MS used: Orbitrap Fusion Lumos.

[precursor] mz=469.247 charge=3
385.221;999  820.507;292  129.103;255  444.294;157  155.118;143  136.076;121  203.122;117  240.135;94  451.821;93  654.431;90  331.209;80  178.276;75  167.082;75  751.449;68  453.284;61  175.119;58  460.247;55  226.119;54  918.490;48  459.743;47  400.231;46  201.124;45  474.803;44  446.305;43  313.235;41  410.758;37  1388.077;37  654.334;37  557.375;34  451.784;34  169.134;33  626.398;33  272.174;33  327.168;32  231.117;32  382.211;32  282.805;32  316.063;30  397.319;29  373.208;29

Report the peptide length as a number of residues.
12 amino acid residues.

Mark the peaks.
820.507,y(8)-H3PO4+
444.294,y(4)+
203.122,a(2)+
654.431,y(6)+
331.209,y(3)+
175.119,y(1)+
918.490,y(8)+
459.743,y(8)++
474.803,y(9)-H3PO4++
410.758,y(8)-H3PO4++
654.334,b(6)-H3PO4+
557.375,y(5)+
231.117,b(2)+

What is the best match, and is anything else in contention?
VMEKPS[+79.9663]PLLVGR [0.99]

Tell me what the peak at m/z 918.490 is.
Assignment for m/z 918.490: y(8)+, i.e. the last 8 residues (PSPLLVGR), charge 1+.

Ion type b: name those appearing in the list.
b2.

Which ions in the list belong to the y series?
y1, y3, y4, y5, y6 and y8.